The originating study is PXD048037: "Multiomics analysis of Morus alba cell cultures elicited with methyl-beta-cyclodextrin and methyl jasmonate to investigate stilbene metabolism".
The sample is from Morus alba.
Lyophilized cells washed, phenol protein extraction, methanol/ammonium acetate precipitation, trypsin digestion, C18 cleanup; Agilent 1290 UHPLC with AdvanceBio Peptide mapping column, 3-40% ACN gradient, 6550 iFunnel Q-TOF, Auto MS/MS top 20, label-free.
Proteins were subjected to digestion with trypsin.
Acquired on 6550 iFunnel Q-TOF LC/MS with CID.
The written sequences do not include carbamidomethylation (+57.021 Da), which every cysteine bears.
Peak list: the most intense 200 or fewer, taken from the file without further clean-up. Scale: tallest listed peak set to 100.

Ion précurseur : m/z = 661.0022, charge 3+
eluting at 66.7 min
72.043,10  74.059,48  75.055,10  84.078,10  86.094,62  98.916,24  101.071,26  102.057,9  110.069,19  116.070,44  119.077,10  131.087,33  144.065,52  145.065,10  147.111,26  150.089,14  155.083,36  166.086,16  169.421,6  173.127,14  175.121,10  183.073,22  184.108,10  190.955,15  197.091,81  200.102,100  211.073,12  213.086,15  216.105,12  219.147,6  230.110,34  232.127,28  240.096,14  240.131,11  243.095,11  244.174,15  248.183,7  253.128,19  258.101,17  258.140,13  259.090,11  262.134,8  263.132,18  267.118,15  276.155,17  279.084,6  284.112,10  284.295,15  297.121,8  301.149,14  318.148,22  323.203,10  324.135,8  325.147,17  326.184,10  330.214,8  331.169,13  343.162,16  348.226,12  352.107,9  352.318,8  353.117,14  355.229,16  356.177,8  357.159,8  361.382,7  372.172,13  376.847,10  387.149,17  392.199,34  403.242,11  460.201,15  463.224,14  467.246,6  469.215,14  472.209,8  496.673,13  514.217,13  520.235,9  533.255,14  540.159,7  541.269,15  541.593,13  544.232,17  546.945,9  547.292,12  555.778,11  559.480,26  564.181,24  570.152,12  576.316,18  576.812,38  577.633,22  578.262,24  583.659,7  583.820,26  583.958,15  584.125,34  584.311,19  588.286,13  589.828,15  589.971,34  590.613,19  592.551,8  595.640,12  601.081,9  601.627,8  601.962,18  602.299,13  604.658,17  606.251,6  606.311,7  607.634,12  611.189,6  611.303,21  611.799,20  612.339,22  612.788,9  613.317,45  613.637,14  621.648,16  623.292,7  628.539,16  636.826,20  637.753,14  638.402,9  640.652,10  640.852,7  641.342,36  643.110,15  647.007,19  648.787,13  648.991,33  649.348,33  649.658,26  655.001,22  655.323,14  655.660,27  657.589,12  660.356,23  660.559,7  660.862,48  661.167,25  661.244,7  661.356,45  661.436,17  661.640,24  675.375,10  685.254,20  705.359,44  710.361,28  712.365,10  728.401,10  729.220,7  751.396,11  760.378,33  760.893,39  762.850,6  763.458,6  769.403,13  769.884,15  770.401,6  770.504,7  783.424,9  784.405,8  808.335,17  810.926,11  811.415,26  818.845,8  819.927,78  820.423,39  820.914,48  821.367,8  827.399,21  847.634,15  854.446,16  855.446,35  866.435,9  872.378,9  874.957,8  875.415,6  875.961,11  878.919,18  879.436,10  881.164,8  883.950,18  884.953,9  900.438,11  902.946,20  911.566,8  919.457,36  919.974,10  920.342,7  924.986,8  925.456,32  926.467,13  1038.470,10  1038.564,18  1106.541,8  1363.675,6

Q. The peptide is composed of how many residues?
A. Its length is 17 residues.

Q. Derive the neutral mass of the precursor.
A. (m/z − 1.00728) × 3 = 1979.985 Da.

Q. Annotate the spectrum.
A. 147.111 y1, 74.059 y1 2+, 276.155 y2, 533.255 y4, 392.199 y6 2+, 854.446 y7, 925.456 y8, 1038.564 y9, 576.316 y10 2+, 640.852 y11 2+, 705.359 y12 2+, 769.403 y13 2+, 819.927 y14 2+, 546.945 y14 3+, 883.950 y15 2+, 919.457 y16 2+, 613.317 y16 3+, 144.065 b1, 343.162 b3, 258.140 y2-H2O, 760.378 y13-H2O 2+, 760.893 y13-NH3 2+, 810.926 y14-H2O 2+, 811.415 y14-NH3 2+, 874.957 y15-H2O 2+, 197.091 b2-H2O, 325.147 b3-H2O, 116.070 a1, 655.001 precursor-H2O 3+, 655.323 precursor-NH3 3+, 301.149 AQT internal, 387.149 QEE internal, 86.094 L/I immonium, 101.071 Q immonium, 110.069 H immonium, 655.660 precursor-NH3 3+ iso1, 820.423 y14 2+ iso1, 926.467 y8 iso1

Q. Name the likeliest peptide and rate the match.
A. [+42.0106]-TAQTQEELLAAHLEQEK, probability 0.99